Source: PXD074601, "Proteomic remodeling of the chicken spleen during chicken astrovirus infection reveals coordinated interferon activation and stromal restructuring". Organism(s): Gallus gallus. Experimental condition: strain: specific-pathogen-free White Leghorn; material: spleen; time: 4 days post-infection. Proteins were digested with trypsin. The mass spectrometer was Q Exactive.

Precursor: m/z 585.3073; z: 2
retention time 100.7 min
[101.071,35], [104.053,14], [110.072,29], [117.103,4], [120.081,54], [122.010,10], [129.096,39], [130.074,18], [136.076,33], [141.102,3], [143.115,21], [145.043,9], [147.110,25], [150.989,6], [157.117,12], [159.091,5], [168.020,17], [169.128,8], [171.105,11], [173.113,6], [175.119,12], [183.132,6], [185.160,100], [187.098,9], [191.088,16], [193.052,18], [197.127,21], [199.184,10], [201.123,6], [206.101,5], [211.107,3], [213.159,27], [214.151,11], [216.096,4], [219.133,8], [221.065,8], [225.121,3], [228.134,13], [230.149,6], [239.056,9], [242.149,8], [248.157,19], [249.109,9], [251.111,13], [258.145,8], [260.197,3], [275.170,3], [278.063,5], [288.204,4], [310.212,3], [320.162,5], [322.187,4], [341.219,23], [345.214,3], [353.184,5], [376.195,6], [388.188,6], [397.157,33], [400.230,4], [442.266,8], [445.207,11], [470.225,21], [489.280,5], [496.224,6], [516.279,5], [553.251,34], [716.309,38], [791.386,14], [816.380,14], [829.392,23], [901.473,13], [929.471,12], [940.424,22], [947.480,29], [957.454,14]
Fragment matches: 147.11 [y1], 248.16 [y2], 397.16 [y3], 496.22 [y4], 553.25 [y5], 716.31 [y6], 829.39 [y7], 957.45 [y8], 213.16 [b2], 341.22 [b3], 230.15 [y2-18], 940.42 [y8-17], 470.23 [y8-18^2], 320.16 [internal YGV], 101.07 [Q immonium], 136.08 [Y immonium]
Possible sequences:
1. LVQLYGVC(mmts)TK [near certain]
Mods: methylthio (MMTS) blocking on C8; Calculated monoisotopic mass: 1168.5984 Da; Cleavages seen: 8 of 9; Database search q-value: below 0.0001; Observed mass: 1168.600 Da; Residues the ladder does not order: L1-V2